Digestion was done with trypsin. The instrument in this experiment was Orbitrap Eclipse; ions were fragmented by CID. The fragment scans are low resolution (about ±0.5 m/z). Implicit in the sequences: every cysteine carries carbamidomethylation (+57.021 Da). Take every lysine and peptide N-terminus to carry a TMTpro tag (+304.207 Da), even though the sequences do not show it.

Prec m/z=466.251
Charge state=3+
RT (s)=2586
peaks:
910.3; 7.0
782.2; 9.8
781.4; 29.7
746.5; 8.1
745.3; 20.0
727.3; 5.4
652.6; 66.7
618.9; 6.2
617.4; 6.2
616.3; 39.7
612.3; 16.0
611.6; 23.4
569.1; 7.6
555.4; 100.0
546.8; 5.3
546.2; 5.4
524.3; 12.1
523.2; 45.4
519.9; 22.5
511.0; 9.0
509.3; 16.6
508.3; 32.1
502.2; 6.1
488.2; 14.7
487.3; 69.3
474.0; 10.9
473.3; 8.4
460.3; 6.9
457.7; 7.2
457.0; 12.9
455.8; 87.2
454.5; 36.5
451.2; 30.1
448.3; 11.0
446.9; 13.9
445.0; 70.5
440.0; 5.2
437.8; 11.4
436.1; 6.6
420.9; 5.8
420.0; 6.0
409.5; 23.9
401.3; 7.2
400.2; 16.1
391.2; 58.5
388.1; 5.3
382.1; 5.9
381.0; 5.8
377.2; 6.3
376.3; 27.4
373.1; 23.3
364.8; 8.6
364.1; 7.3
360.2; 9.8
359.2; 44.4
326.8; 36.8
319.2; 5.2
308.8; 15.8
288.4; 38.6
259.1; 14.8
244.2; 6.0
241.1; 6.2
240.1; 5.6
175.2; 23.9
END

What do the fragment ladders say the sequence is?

With a charge of 3+, the precursor at m/z 466.251 amounts to 1395.731 Da as a neutral molecule.

y ions read from the C-terminal end; the starting point is water plus a proton (19.018):
y1 175.2: +156.2 = R
y2 288.4: +113.2 = L/I
y3 359.2: +70.8 = A
y4 487.3: +128.1 = Q
y5 616.3: +129.0 = E
y6 745.3: +129.0 = E
What remains between the final y ion and the whole peptide (MH+)? 651.4 = an unread stretch

The b ions, taken from the N-terminus, build up from a proton (1.007):
b1 376.3: +375.3 = A with the terminal +304.21
b2 523.2: +146.9 = F
b3 652.6: +129.4 = E
b4 781.4: +128.8 = E
b5 910.3: +128.9 = E

The matching sequence is AFEEEQALR, which has a calculated mass of 1395.732 Da. The masses do not tell L from I, so that choice is not read from the ladders.

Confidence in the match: 99%
Labelled peaks: 555.4 b_7²⁺ | 455.8 b_5²⁺ | 487.3 y_4 | 652.6 b_3 | 391.2 b_4²⁺ | 523.2 b_2 | 359.2 y_3 | 616.3 y_5 | 288.4 y_2 | 781.4 b_4 | 376.3 b_1 | 175.2 y_1 | 373.1 y_6²⁺ | 519.9 b_6²⁺ | 745.3 y_6 | 612.3 b_8²⁺ | 308.8 y_5²⁺ | 488.2 y_4 13C | 446.9 b_5-H2O²⁺ | 524.3 b_2 13C | 437.8 y_7²⁺ | 360.2 y_3 13C | 782.2 b_4 13C | 511.0 b_6-H2O²⁺ or y_8²⁺ | 910.3 b_5 | 377.2 b_1 13C | 617.4 y_5 13C | 502.2 y_8-H2O²⁺ | 244.2 y_4²⁺